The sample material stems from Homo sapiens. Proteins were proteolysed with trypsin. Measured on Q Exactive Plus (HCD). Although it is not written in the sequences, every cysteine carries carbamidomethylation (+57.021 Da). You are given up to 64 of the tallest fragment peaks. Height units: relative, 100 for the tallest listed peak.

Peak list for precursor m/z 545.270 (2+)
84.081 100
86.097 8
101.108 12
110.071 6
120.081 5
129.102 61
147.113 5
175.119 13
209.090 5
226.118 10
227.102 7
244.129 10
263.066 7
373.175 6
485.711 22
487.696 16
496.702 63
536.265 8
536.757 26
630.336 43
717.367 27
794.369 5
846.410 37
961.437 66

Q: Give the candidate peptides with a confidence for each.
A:
#1 KDESPATWR | confident, 99%

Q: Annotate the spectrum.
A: y1 = 175.119; y5 = 630.336; y6 = 717.367; y7 = 846.410; y8 = 961.437; b2 = 244.129; b3 = 373.175; b2-18 = 226.118; b2-17 = 227.102; a1 = 101.108; precursor-18^2+ = 536.265; precursor-17^2+ = 536.757; immonium K-17 = 84.081